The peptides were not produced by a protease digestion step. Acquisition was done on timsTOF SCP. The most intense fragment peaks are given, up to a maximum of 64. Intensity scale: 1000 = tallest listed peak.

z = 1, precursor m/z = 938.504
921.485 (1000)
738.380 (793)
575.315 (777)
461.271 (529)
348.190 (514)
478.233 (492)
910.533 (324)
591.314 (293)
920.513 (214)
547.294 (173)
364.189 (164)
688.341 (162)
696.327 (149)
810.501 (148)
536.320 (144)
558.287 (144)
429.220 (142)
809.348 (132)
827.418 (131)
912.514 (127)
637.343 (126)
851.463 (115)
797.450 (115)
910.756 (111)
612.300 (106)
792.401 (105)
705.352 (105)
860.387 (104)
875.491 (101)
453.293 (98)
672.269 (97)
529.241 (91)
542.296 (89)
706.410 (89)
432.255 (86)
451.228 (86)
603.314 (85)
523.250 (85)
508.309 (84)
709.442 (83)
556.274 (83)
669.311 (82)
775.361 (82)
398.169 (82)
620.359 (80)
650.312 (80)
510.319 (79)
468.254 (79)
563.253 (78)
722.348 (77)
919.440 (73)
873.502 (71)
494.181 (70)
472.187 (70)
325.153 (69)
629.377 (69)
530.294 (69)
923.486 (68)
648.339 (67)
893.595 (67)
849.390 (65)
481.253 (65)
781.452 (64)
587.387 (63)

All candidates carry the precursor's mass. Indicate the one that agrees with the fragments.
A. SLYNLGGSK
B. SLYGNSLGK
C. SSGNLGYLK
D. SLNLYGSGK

SLYNLGGSK, option A.

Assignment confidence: 99%
What each peak is: y4 at 348.19, b3 at 364.19, y5 at 461.27, b4 at 478.23, y6-NH3 at 558.29, y6 at 575.32, b5 at 591.31, b6 at 648.34, b7-NH3 at 688.34, b7 at 705.35, y7 at 738.38, b8-NH3 at 775.36, b8 at 792.40, y8 at 851.46, precursor-NH3 at 921.49